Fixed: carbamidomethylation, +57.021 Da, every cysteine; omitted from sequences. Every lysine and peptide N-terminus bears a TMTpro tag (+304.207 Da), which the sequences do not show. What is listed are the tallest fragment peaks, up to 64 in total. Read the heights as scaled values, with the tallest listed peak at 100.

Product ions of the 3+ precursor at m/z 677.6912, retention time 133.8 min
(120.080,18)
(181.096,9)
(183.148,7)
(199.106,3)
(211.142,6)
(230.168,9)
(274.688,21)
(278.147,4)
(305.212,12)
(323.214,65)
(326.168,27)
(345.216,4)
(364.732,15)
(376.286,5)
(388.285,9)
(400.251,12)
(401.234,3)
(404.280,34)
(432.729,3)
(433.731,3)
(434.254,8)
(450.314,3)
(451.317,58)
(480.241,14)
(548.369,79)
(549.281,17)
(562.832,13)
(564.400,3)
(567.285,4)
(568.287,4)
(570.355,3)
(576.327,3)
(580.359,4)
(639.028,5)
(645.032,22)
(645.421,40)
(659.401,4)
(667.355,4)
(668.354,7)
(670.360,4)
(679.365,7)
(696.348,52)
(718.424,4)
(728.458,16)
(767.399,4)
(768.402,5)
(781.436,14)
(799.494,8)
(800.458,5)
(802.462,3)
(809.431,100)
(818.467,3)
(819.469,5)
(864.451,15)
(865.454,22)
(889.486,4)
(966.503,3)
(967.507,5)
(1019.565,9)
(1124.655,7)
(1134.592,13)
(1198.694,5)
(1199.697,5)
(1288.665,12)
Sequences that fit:
1. EDFLPLDAT(+79.97)PPK	0.99
Modifications: phosphorylation on T9; Chemical formula: C78[13C]14H146N15[15N]4O29P; Bond coverage: 9 of 11; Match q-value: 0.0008; Neutral mass: 2030.052 Da
Assignments: Imm-F 120.08, int(LP-CO) 183.15, int(LP) 211.14, y2++ 274.69, whole tag 305.21, y3++ 323.21, int(PLD) 326.17, y4-H3PO4++ 364.73, y5-H3PO4++ 400.25, b1+ 434.25, y1+ 451.32, y2+ 548.37, b2+ 549.28, y8-H3PO4++ 562.83, prec-H3PO4+++ 645.03, y3+ 645.42, b3+ 696.35, y4-H3PO4+ 728.46, a4+ 781.44, y5-H3PO4+ 799.49, b4+ 809.43, b6+ 1019.57, y8-H3PO4+ 1124.66, b7+ 1134.59, b9-H3PO4+ 1288.67

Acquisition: The sample: fraction: 6. The digest was prepared with trypsin. Fragmentation mode: HCD.